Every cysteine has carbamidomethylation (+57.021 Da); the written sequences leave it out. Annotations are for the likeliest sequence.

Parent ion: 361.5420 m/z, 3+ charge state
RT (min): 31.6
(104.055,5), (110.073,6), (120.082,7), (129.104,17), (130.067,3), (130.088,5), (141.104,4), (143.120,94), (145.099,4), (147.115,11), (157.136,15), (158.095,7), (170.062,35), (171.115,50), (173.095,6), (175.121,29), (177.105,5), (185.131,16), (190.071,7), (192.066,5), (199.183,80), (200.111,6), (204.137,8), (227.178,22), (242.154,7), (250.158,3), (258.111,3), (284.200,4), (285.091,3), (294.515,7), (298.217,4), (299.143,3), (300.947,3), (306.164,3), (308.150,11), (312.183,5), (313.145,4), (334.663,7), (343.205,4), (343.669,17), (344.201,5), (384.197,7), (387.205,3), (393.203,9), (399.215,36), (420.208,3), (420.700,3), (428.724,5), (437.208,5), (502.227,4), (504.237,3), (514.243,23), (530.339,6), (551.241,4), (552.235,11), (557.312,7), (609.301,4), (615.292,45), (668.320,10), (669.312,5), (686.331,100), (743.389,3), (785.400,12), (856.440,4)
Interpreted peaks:
m/z 175.12: y1 +R
m/z 312.18: y2 +H
m/z 399.22: y3 +S
m/z 200.11: y3++
m/z 514.24: y4 +D
m/z 615.29: y5 +T
m/z 308.15: y5++
m/z 686.33: y6 +A
m/z 343.67: y6++
m/z 785.40: y7 +V
m/z 393.20: y7++
m/z 856.44: y8 +A
m/z 428.72: y8++
m/z 227.18: b2 +LL
m/z 298.22: b3 +A
m/z 158.10: y1-NH3
m/z 299.14: y5-H2O++
m/z 668.32: y6-H2O
m/z 334.66: y6-H2O++
m/z 384.20: y7-H2O++
m/z 420.21: y8-NH3++
m/z 199.18: a2
m/z 143.12: AV-CO internal
m/z 145.10: AT-CO internal
m/z 157.14: LA-CO internal
m/z 171.12: AV internal
m/z 173.10: AT internal
m/z 185.13: LA internal
m/z 242.15: AVA internal
m/z 284.20: LAV internal
m/z 343.21: AVAT internal
m/z 110.07: imm. H
Possible sequences:
1) LLAVATDSHR (prob. 99%)
Molecular formula: C46H79N15O15; Precursor error: +14.9 ppm; Bond coverage: 8 of 9; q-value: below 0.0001; Order not shown by the fragments: none

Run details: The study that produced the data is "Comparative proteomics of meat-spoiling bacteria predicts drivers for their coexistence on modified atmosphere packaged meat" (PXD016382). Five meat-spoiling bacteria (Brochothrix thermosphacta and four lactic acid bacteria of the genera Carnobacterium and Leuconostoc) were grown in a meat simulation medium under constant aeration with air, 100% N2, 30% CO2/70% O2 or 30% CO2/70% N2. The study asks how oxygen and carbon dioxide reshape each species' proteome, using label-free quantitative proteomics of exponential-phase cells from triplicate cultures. The sample: material: bacterial cells; medium: meat simulation medium; time: exponential growth phase. Cleavage enzyme: trypsin. Tandem mass spectra were obtained on Q Exactive HF-X by means of HCD fragmentation.